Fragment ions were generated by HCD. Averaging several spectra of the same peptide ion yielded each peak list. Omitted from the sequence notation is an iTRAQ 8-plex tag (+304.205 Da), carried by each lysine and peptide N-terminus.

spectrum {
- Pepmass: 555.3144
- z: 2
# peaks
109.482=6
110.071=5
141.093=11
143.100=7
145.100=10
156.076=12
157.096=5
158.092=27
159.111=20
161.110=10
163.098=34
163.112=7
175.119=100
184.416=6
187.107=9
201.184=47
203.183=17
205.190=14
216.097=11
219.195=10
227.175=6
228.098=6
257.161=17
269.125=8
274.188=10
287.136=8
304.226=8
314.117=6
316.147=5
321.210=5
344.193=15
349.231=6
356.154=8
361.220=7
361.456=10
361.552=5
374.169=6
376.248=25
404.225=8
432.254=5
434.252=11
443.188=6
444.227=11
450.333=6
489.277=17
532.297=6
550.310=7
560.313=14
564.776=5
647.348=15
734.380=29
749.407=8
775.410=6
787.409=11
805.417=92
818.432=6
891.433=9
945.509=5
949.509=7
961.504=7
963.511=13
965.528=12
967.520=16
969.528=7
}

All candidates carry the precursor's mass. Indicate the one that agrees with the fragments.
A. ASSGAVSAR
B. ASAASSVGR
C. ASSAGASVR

Candidate C: ASSAGASVR. Counting the matched b and y ions gives 7 for A, 4 for B and 11 for C.

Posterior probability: 99%
Ions assigned:
m/z 175.119: y(1)
m/z 274.188: y(2)
m/z 361.220: y(3)
m/z 432.254: y(4)
m/z 489.277: y(5)
m/z 560.313: y(6)
m/z 647.348: y(7)
m/z 734.380: y(8)
m/z 376.248: b(1)
m/z 550.310: b(3)
m/z 749.407: b(6)
m/z 158.092: y(1)-NH3
m/z 257.161: y(2)-NH3
m/z 344.193: y(3)-NH3
m/z 532.297: b(3)-H2O
m/z 818.432: b(7)-H2O
m/z 216.097: internal SAG
m/z 287.136: internal SAGA